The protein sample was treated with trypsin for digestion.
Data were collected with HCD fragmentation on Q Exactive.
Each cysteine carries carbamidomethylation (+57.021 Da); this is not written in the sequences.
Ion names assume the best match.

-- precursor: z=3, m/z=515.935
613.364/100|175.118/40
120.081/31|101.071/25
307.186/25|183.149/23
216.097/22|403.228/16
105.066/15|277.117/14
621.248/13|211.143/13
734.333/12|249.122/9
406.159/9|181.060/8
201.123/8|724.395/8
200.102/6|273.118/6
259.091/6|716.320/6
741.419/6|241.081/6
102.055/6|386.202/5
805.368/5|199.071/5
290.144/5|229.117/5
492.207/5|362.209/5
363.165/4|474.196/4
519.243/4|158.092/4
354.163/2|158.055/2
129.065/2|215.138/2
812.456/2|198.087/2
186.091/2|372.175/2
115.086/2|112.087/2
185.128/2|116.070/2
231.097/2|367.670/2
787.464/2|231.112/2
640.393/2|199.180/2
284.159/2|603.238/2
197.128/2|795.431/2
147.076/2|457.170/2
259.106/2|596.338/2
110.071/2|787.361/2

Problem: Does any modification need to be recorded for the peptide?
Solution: No modifications to list.

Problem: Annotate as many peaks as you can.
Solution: imm(Q) at 101.07 | imm(E) at 102.06 | imm(R-NH3) at 112.09 | imm(F) at 120.08 | y1-NH3+ at 158.09 | y1+ at 175.12 | PL-CO internal at 183.15 | LA internal at 185.13 | b2-H2O+ at 198.09 | b2-NH3+ at 199.07 | AQ internal at 200.10 | LD-CO internal at 201.12 | PL internal at 211.14 | b2+ at 216.10 | LD internal at 229.12 | EE-CO internal at 231.10 | EE-H2O internal at 241.08 | FE-CO internal at 249.12 | EE internal at 259.09 | FE-H2O internal at 259.11 | y2-NH3+ at 273.12 | FE internal at 277.12 | y2+ at 290.14 | y5++ at 307.19 | EEL-H2O internal at 354.16 | y6-H2O++ at 362.21 | b3+ at 363.17 | EEL internal at 372.18 | y3-NH3+ at 386.20 | y3+ at 403.23 | FEE internal at 406.16 | b4-H2O+ at 474.20 | b4+ at 492.21 | FEEL internal at 519.24 | y5-NH3+ at 596.34 | b5-H2O+ at 603.24 | y5+ at 613.36 | b5+ at 621.25 | b6-H2O+ at 716.32 | y6-NH3+ at 724.40 | b6+ at 734.33 | y6+ at 741.42 | b7-H2O+ at 787.36 | y7-NH3+ at 795.43 | b7+ at 805.37 | y7+ at 812.46

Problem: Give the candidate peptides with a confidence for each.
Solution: SQFEELAQPLLDR
Assignment confidence: firm, 99%

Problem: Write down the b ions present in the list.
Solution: b2, b3, b4, b5, b6 and b7.